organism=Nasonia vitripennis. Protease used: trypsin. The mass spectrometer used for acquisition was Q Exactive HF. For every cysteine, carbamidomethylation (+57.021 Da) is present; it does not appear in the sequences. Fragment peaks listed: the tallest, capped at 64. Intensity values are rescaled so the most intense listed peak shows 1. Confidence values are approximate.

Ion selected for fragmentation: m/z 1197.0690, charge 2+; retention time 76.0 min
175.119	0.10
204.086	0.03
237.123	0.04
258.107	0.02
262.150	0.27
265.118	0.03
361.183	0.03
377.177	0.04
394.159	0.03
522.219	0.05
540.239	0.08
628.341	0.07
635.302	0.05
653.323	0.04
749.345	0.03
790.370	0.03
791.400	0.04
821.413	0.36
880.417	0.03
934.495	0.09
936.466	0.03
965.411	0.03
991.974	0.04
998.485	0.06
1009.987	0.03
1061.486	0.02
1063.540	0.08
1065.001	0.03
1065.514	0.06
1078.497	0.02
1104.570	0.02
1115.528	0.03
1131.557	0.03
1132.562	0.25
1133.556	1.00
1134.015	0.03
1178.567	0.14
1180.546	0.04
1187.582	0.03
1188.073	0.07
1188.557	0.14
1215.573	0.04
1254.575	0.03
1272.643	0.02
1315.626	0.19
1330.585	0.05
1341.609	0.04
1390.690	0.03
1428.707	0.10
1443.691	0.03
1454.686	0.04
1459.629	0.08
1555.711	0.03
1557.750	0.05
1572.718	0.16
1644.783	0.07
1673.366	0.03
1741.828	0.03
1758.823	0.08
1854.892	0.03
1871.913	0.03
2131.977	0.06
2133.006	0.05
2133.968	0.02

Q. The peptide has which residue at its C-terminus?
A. Arginine (R)

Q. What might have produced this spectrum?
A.
* TYEQLNSELHDELPALYDSR - 0.99

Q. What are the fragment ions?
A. 175.119 is y1, 237.123 is a2, 258.107 is int EQ, 262.150 is y2, 265.118 is b2, 377.177 is y3, 394.159 is b3, 522.219 is b4, 540.239 is y4, 635.302 is b5, 653.323 is y5, 749.345 is b6, 821.413 is y7, 934.495 is y8, 936.466 is y16 2+, 965.411 is b8, 991.974 is y17-NH3 2+, 1063.540 is y9, 1065.001 is y18 2+, 1078.497 is b9, 1178.567 is y10, 1188.557 is precursor-NH3 2+, 1315.626 is y11, 1330.585 is b11, 1428.707 is y12, 1459.629 is b12, 1557.750 is y13, 1572.718 is b13, 1644.783 is y14, 1758.823 is y15, 1854.892 is y16-NH3, 1871.913 is y16, 2131.977 is b18